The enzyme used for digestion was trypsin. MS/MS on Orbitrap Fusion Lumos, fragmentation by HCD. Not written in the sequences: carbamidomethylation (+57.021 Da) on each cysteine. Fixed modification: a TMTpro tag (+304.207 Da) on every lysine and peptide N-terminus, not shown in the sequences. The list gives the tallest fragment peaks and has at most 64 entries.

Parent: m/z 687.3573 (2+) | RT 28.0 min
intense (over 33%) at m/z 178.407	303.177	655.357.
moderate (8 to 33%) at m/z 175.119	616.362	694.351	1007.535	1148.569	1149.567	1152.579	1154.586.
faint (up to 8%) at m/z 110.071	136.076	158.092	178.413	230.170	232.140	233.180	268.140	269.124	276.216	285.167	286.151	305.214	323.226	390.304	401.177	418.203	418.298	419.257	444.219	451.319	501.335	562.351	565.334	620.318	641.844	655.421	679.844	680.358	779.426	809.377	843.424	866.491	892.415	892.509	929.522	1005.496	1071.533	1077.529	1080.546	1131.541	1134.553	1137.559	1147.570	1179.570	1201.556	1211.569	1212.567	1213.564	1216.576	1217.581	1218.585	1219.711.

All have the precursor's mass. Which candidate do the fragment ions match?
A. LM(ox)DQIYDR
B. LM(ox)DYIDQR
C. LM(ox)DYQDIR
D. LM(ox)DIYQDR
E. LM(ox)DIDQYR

Candidate B.

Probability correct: 99%
Fragment annotation:
* 136.076 = Y immonium
* 158.092 = y1-NH3
* 175.119 = y1
* 285.167 = y2-H2O
* 286.151 = y2-NH3
* 303.177 = y2
* 305.214 = cleaved tag
* 390.304 = a1
* 401.177 = y3-NH3
* 418.203 = y3
* 418.298 = b1
* 501.335 = b2-CH4SO
* 565.334 = b2
* 616.362 = b3-CH4SO
* 655.357 = prec-CH4SO 2+
* 680.358 = b3
* 694.351 = y5
* 779.426 = b4-CH4SO
* 809.377 = y6
* 843.424 = b4
* 892.415 = y7-CH4SO
* 892.509 = b5-CH4SO
* 1007.535 = b6-CH4SO
* 1071.533 = b6